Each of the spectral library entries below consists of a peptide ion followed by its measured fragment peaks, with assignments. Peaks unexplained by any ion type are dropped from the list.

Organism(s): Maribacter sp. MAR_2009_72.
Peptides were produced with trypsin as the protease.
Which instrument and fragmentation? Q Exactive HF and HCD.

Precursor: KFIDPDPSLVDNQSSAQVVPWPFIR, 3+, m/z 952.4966
-----
> 200.104,2 "int AQ"
> 200.140,1 "int QV-CO"
> 213.087,3 "int DP"
> 228.135,2 "int QV"
> 230.077,1 "int DN"
> 243.109,1 "int NQ"
> 256.145,3 "int PW-CO"
> 280.166,2 "int PSL-H2O"
> 284.140,6 "int PW"
> 287.135,1 "int SAQ"
> 288.203,1 "y2+"
> 298.176,2 "int PSL"
> 299.171,2 "int AQV"
> 327.203,1 "int QVV"
> 328.114,2 "int DPD"
> 358.135,2 "int DNQ"
> 358.212,1 "int PFI"
> 371.245,2 "b3-H2O+"
> 374.168,1 "int QSSA"
> 376.186,1 "int FID"
> 386.202,1 "int SAQV"
> 389.255,6 "b3+"
> 397.244,1 "int PSLV"
> 408.232,7 "y6++"
> 457.203,1 "int VDNQ"
> 457.766,1 "y7++"
> 504.282,14 "b4+"
> 510.255,2 "int PDPSL"
> 512.273,3 "int PSLVD"
> 515.298,3 "y4-NH3+"
> 532.324,27 "y4+"
> 609.320,2 "int PDPSLV"
> 626.310,1 "int PSLVDN"
> 671.342,1 "b12++"
> 716.361,14 "b6+"
> 718.402,4 "y5+"
> 735.374,5 "b13++"
> 769.876,2 "b14-H2O++"
> 770.377,2 "b14-NH3++"
> 778.885,3 "b14++"
> 798.431,2 "y6-NH3+"
> 813.395,3 "b15-H2O++"
> 815.456,100 "y6+"
> 822.393,1 "b15++"
> 848.916,3 "b16-H2O++"
> 857.921,2 "b16++"
> 858.424,3 "b16++ isotope"
> 882.440,2 "b8-H2O+"
> 900.445,3 "b8+"
> 914.524,43 "y7+"
> 921.947,3 "b17++"
> 962.970,2 "b18-NH3++"
> 971.478,4 "b18++"
> 1112.598,12 "b10+"
> 1124.634,2 "y9-NH3+"
> 1141.654,15 "y9+"
> 1212.695,8 "y10+"
> 1227.624,6 "b11+"
> 1282.703,2 "y11-NH3+"
> 1299.723,8 "y11+"
> 1341.670,4 "b12+"
> 1386.756,8 "y12+"
> 1469.719,4 "b13+"
> 1714.822,2 "b16+"
> 1743.878,2 "y15+"
> 2041.012,2 "b19+"
-----
Estimated probability: 99%

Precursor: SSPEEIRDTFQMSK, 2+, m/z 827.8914
-----
> 120.081,16 "immonium F"
> 129.102,58 "y1-H2O+"
> 130.086,22 "y1-NH3+"
> 147.076,16 "a2+"
> 147.112,41 "y1+"
> 216.133,16 "y2-H2O+"
> 234.145,76 "y2+"
> 356.145,16 "int PEE"
> 365.185,41 "y3+"
> 493.244,13 "y4+"
> 732.343,18 "y12-NH3++"
> 740.857,100 "y12++"
> 914.430,17 "b8+"
> 1015.471,11 "b9+"
> 1162.542,27 "b10+"
> 1290.587,54 "b11+"
> 1393.637,18 "a12+"
> 1421.620,28 "b12+"
> 1480.706,16 "y12+"
> 1491.657,10 "b13-NH3+"
> 1508.667,20 "b13+"
-----
Estimated probability: 99%

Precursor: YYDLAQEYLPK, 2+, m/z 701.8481
-----
> 101.071,2 "immonium Q"
> 101.107,1 "immonium K"
> 129.102,7 "y1-H2O+"
> 130.086,3 "y1-NH3+"
> 136.076,100 "immonium Y"
> 147.113,7 "y1+"
> 183.150,3 "int LP-CO"
> 185.129,1 "int LA"
> 200.103,2 "int AQ"
> 201.124,4 "int DL-CO"
> 211.145,1 "int LP"
> 226.155,6 "y2-H2O+"
> 229.118,3 "int DL"
> 244.166,36 "y2+"
> 251.103,1 "int YD-CO"
> 258.109,3 "int QE"
> 279.097,4 "int YD"
> 293.114,2 "int EY"
> 299.139,62 "a2+"
> 313.187,1 "int LAQ"
> 327.134,11 "b2+"
> 329.147,4 "int AQE"
> 357.250,8 "y3+"
> 392.182,4 "int YDL"
> 406.198,1 "int EYL"
> 421.172,4 "int QEY"
> 428.217,2 "int DLAQ"
> 442.161,27 "b3+"
> 463.218,2 "int YDLA"
> 492.206,4 "int AQEY"
> 520.315,5 "y4+"
> 527.253,2 "a4+"
> 534.257,2 "int QEYL"
> 555.245,1 "b4+"
> 759.411,2 "y6-H2O+"
> 760.388,3 "y6-NH3+"
> 777.415,10 "y6+"
> 848.451,18 "y7+"
> 943.518,2 "y8-H2O+"
> 961.536,8 "y8+"
> 1076.562,22 "y9+"
-----
Estimated probability: 99%

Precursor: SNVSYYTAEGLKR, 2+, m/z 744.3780
-----
> 136.075,13 "immonium Y"
> 174.087,5 "a2+"
> 175.119,18 "y1+"
> 184.071,2 "b2-H2O+"
> 185.055,7 "b2-NH3+"
> 186.123,2 "int NV-CO"
> 187.108,6 "int VS"
> 202.082,100 "b2+"
> 214.119,4 "int NV"
> 223.107,5 "int SY-CO"
> 251.104,2 "int SY"
> 273.157,4 "a3+"
> 283.140,4 "b3-H2O+"
> 301.150,23 "b3+"
> 303.215,4 "y2+"
> 370.172,12 "b4-H2O+"
> 371.156,7 "b4-NH3+"
> 388.183,12 "b4+"
> 416.301,2 "y3+"
> 469.260,4 "y8++"
> 473.320,16 "y4+"
> 533.237,7 "b5-H2O+"
> 550.791,5 "y9++"
> 585.305,2 "y10-H2O++"
> 594.307,11 "y10++"
> 602.364,10 "y5+"
> 634.834,2 "y11-H2O++"
> 643.840,11 "y11++"
> 673.399,21 "y6+"
> 735.379,3 "precursor-H2O++"
> 735.870,5 "precursor-NH3++"
> 774.446,42 "y7+"
> 919.491,4 "y8-H2O+"
> 937.509,69 "y8+"
> 1100.571,42 "y9+"
> 1169.597,5 "y10-H2O+"
> 1170.576,4 "y10-NH3+"
> 1187.603,66 "y10+"
-----
Estimated probability: 99%

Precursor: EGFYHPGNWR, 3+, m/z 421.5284
-----
> 102.055,5 "a1+"
> 110.071,38 "immonium H"
> 120.081,100 "immonium F"
> 136.076,19 "immonium Y"
> 158.092,2 "y1-NH3+"
> 159.091,2 "immonium W"
> 169.061,13 "b2-H2O+"
> 175.119,6 "y1+"
> 177.102,9 "int GF-CO"
> 205.097,2 "int GF"
> 235.119,2 "int HP"
> 269.125,2 "int PGN"
> 273.134,11 "int YH-CO"
> 301.129,40 "int YH"
> 315.162,13 "y5++"
> 359.508,2 "y8+++"
> 361.198,3 "y2+"
> 383.690,14 "y6++"
> 448.196,6 "int FYH"
> 456.711,2 "y7-NH3++"
> 465.222,6 "y7++"
> 475.238,4 "y3+"
> 532.261,10 "y4+"
> 538.755,2 "y8++"
> 567.268,3 "y9++"
> 612.289,6 "y5-NH3+"
> 629.314,85 "y5+"
> 766.370,3 "y6+"
-----
Estimated probability: 99%